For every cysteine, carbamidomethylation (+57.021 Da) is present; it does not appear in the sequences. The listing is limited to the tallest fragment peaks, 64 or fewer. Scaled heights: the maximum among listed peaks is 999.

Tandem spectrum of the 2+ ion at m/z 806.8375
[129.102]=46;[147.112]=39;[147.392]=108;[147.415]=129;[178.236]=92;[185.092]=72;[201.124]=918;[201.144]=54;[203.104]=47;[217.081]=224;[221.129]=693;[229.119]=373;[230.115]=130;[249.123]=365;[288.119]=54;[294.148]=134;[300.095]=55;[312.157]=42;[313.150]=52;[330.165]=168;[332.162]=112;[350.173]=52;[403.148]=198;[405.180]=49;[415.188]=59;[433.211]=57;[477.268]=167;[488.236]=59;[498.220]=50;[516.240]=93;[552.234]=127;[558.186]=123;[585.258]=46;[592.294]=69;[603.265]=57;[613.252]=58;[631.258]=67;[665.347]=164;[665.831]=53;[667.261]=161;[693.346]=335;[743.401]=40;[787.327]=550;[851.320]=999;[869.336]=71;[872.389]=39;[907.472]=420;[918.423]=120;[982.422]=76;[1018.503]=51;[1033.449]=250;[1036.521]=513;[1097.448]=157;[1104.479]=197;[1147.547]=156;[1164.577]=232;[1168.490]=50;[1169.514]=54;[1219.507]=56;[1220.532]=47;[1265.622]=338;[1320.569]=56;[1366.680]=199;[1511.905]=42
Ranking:
#1 DLTDADLW[+15.9949]DEEM[+15.9949]K (high, 90%)
Modifications: oxidation on W8 and oxidation on M12 | Molecular formula: C67H101N15O29S | Theoretical neutral mass: 1611.6610 Da | Backbone bonds with an ion: 10 of 12 | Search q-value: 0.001 | Source protein: Ribonucleoside-diphosphate reductase (LOC113497121, A0A7E5VVK6) | Position in protein: 651-663 | Taxon: Trichoplusia ni
Interpreted peaks: 129.102 [y1-H2O]; 147.112 [y1]; 201.124 [a2]; 229.119 [b2]; 288.119 [int(TDA)]; 294.148 [y2]; 312.157 [b3-H2O]; 330.165 [b3]; 403.148 [int(TDAD)]; 405.180 [y3-H2O]; 488.236 [y4-CH4SO]; 498.220 [b5-H2O]; 552.234 [y4]; 603.265 [a6]; 613.252 [b6-H2O]; 631.258 [b6]; 667.261 [y5]; 851.320 [y6-H2O]; 869.336 [y6]; 918.423 [y7-CH4SO]; 982.422 [y7]; 1033.449 [y8-CH4SO]; 1097.448 [y8]; 1104.479 [y9-CH4SO]; 1168.490 [y9]; 1219.507 [y10-CH4SO]; 1320.569 [y11-CH4SO]

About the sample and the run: The study covers Spodoptera frugiperda and Trichoplusia ni. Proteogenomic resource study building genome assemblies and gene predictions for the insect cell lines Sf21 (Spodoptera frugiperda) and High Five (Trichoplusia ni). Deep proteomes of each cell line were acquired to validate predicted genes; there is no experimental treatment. Conditions of this sample: strain: High Five; material: cells; extract: tryptic peptides, high pH reversed-phase prefractionated; method: MaxQuant Andromeda peak list, HCD FTMS. The peptides result from digestion with trypsin. The software merged each recognised isotope cluster into one peak at charge 1.